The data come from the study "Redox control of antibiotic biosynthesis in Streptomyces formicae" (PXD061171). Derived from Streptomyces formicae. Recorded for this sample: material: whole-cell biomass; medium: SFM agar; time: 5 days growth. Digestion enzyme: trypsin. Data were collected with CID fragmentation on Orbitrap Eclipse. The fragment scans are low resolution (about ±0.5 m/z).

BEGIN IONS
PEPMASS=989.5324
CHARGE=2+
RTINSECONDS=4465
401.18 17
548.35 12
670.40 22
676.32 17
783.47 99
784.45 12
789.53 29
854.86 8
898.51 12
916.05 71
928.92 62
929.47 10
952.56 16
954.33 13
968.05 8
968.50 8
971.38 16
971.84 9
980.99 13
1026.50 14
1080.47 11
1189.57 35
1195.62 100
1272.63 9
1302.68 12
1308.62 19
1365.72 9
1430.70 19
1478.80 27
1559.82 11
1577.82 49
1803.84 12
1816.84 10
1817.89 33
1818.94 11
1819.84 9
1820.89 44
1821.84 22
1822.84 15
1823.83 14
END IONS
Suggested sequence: (tmtpro)-NEQIYQDIGIVPER [99%]
Modifications: a TMTpro tag on the N-terminus | Chemical formula: C81[13C]7H141N21[15N]2O28 | Calculated monoisotopic mass: 1977.0492 Da | Error: +0.5 ppm | Matched intensity: 59% | Cleavages seen: 12 of 13 | Protein: ABC-type multidrug transport system, ATPase component (KY5_3989c, A0A291QBZ3) | Residues: 69-82 | Species: Streptomyces formicae
Ion assignments: y3 (401.18), b2 (548.35), y6 (670.40), b3 (676.32), y7 (783.47), y7 M+1 (784.45), b4 (789.53), y8 (898.51), b5 (952.56), y9 (1026.50), b6 (1080.47), y10 (1189.57), b7 (1195.62), y11 (1302.68), b8 (1308.62), b9 (1365.72), y12 (1430.70), b10 (1478.80), y13 (1559.82), b11 (1577.82), b13 (1803.84)